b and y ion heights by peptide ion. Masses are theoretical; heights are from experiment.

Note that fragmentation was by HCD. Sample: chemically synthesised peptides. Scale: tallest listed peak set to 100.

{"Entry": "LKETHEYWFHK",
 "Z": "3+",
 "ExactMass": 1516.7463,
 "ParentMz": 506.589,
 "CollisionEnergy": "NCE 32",
 "ms2": [[147.113, 42, "y1"], [242.186, 14, "b2"], [284.172, 57, "y2"], [305.171, 14, "b5++"], [309.163, 1, "y4++"], [369.693, 13, "b6++"], [371.229, 7, "b3"], [390.695, 3, "y5++"], [431.240, 29, "y3"], [455.216, 2, "y6++"], [472.277, 1, "b4"], [523.746, 49, "y7++"], [544.264, 6, "b8++"], [574.270, 33, "y8++"], [609.336, 13, "b5"], [617.319, 32, "y4"], [617.798, 4, "b9++"], [638.791, 76, "y9++"], [686.328, 6, "b10++"], [702.838, 100, "y10++"], [738.378, 7, "b6"], [780.383, 37, "y5"], [901.441, 4, "b7"], [909.425, 32, "y6"], [1046.484, 9, "y7"], [1087.521, 5, "b8"], [1147.532, 7, "y8"], [1234.589, 7, "b9"], [1276.575, 5, "y9"]]}

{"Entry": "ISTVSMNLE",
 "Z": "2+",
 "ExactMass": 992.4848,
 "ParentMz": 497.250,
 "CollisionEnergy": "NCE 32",
 "ms2": [[148.060, 100, "y1"], [261.145, 28, "y2"], [488.271, 8, "b5"], [733.355, 80, "b7"], [846.439, 9, "b8"]]}

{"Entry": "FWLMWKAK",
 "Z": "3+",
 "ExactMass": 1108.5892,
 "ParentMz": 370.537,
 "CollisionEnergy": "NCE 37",
 "ms2": [[147.113, 50, "y1"], [218.150, 100, "y2"], [334.155, 77, "b2"], [346.245, 94, "y3"], [447.239, 11, "b3"], [532.324, 80, "y4"], [663.365, 59, "y5"], [776.449, 17, "y6"]]}

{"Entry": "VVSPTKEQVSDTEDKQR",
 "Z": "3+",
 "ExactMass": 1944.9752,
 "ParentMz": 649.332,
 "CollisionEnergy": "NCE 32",
 "ms2": [[175.119, 6, "y1"], [199.144, 43, "b2"], [216.140, 3, "y3++"], [273.653, 2, "y4++"], [286.176, 11, "b3"], [303.178, 4, "y2"], [338.175, 1, "y5++"], [388.698, 13, "y6++"], [431.272, 15, "y3"], [446.212, 3, "y7++"], [489.728, 7, "y8++"], [539.262, 3, "y9++"], [546.299, 10, "y4"], [603.291, 1, "y10++"], [667.813, 5, "y11++"], [675.342, 6, "y5"], [731.860, 12, "y12++"], [741.414, 1, "b7"], [776.390, 14, "y6"], [782.384, 13, "y13++"], [822.410, 5, "b15++"], [830.910, 43, "y14++"], [869.473, 4, "b8"], [874.427, 100, "y15++"], [886.439, 1, "b16++"], [891.417, 10, "y7"], [923.961, 11, "y16++"], [968.541, 1, "b9"], [978.449, 27, "y8"], [1077.517, 9, "y9"], [1170.600, 1, "b11"], [1205.576, 7, "y10"], [1271.648, 1, "b12"], [1334.618, 9, "y11"], [1462.713, 1, "y12"], [1563.761, 1, "y13"]]}

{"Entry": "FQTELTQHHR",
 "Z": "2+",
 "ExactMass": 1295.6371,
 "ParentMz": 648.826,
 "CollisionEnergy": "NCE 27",
 "ms2": [[175.119, 21, "y1"], [276.134, 53, "b2"], [312.178, 28, "y2"], [377.182, 11, "b3"], [449.237, 20, "y3"], [506.225, 4, "b4"], [511.262, 40, "y8++"], [575.292, 25, "y9++"], [577.295, 7, "y4"], [678.343, 31, "y5"], [791.427, 28, "y6"], [920.470, 28, "y7"], [985.474, 12, "b8"], [1021.517, 100, "y8"], [1122.533, 7, "b9"]]}

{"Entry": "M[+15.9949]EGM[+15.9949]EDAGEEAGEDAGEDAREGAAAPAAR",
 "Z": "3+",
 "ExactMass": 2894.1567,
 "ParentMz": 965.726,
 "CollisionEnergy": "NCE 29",
 "ms2": [[175.119, 4, "y1"], [277.085, 22, "b2"], [334.107, 16, "b3"], [414.246, 5, "y4"], [481.142, 16, "b4"], [485.283, 4, "y5"], [520.783, 33, "y11++"], [556.320, 3, "y6"], [578.297, 10, "y12++"], [610.185, 9, "b5"], [627.357, 2, "y7"], [642.818, 3, "y13++"], [671.329, 23, "y14++"], [684.379, 5, "y8"], [706.847, 43, "y15++"], [725.212, 10, "b6"], [764.361, 26, "y16++"], [796.249, 8, "b7"], [813.421, 2, "y9"], [828.882, 9, "y17++"], [857.393, 70, "y18++"], [892.912, 63, "y19++"], [957.433, 59, "y20++"], [982.313, 3, "b9"], [1021.954, 23, "y21++"], [1040.560, 7, "y11"], [1050.465, 100, "y22++"], [1085.983, 57, "y23++"], [1111.355, 3, "b10"], [1143.497, 44, "y24++"], [1182.393, 3, "b11"], [1208.018, 33, "y25++"], [1281.536, 6, "y26++"], [1310.047, 16, "y27++"], [1374.568, 2, "y28++"]]}

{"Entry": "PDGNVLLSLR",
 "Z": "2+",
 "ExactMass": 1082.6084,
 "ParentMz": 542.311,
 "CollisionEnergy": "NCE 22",
 "ms2": [[175.119, 14, "y1"], [213.087, 52, "b2"], [270.108, 14, "b3"], [288.203, 11, "y2"], [375.235, 48, "y3"], [384.151, 29, "b4"], [483.220, 44, "b5"], [488.319, 57, "y4"], [596.304, 20, "b6"], [601.403, 100, "y5"], [709.388, 14, "b7"], [814.515, 7, "y7"], [871.536, 46, "y8"], [986.563, 36, "y9"]]}

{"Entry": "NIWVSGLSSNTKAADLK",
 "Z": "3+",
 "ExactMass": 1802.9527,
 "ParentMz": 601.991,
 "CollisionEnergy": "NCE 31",
 "ms2": [[147.113, 30, "y1"], [228.134, 57, "b2"], [260.197, 77, "y2"], [375.224, 9, "y3"], [414.214, 31, "b3"], [446.261, 8, "y4"], [474.261, 2, "y9++"], [513.282, 3, "b4"], [517.298, 12, "y5"], [517.777, 17, "y10++"], [574.320, 6, "y11++"], [600.314, 3, "b5"], [602.830, 32, "y12++"], [645.393, 3, "y6"], [646.346, 100, "y13++"], [695.880, 49, "y14++"], [772.889, 4, "b15++"], [788.920, 47, "y15++"], [860.484, 11, "y8"], [947.516, 22, "y9"], [1034.548, 48, "y10"], [1147.632, 8, "y11"], [1204.653, 10, "y12"], [1291.685, 39, "y13"]]}

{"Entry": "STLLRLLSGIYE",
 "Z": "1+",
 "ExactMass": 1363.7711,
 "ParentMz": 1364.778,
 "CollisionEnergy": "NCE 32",
 "ms2": [[302.171, 67, "b3"], [311.124, 16, "y2"], [415.255, 40, "b4"], [571.356, 100, "b5"], [684.440, 23, "b6"], [797.524, 29, "b7"], [884.556, 22, "b8"], [1054.662, 25, "b10"], [1217.725, 81, "b11"]]}

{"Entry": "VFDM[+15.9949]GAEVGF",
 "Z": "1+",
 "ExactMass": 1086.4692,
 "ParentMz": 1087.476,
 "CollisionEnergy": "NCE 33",
 "ms2": [[166.086, 8, "y1"], [223.108, 12, "y2"], [247.144, 15, "b2"], [322.176, 9, "y3"], [362.171, 100, "b3"], [451.219, 5, "y4"], [509.206, 42, "b4"], [566.228, 26, "b5"], [637.265, 72, "b6"], [726.313, 4, "y7"], [766.308, 95, "b7"], [865.376, 15, "b8"]]}

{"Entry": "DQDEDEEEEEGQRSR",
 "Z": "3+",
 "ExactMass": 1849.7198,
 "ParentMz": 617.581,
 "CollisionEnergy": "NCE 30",
 "ms2": [[175.119, 2, "y1"], [244.093, 18, "b2"], [262.151, 1, "y2"], [302.170, 3, "y5++"], [359.120, 6, "b3"], [366.691, 3, "y6++"], [431.212, 8, "y7++"], [488.162, 1, "b4"], [495.734, 11, "y8++"], [560.255, 15, "y9++"], [603.332, 1, "y5"], [624.776, 21, "y10++"], [682.290, 32, "y11++"], [746.811, 29, "y12++"], [804.324, 100, "y13++"]]}

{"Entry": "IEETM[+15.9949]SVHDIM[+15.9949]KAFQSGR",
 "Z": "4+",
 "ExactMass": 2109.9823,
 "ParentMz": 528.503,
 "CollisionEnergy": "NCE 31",
 "ms2": [[175.119, 42, "y1"], [243.134, 69, "b2"], [319.172, 11, "y3"], [397.219, 13, "y7++"], [435.884, 8, "y11+++"], [447.231, 29, "y4"], [527.279, 23, "y9++"], [546.929, 8, "y14+++"], [580.612, 39, "y15+++"], [584.793, 10, "y10++"], [594.299, 100, "y5"], [623.626, 30, "y16+++"], [653.322, 62, "y11++"], [665.337, 80, "y6"], [666.640, 11, "y17+++"], [702.856, 26, "y12++"], [746.372, 57, "y13++"], [793.432, 13, "y7"]]}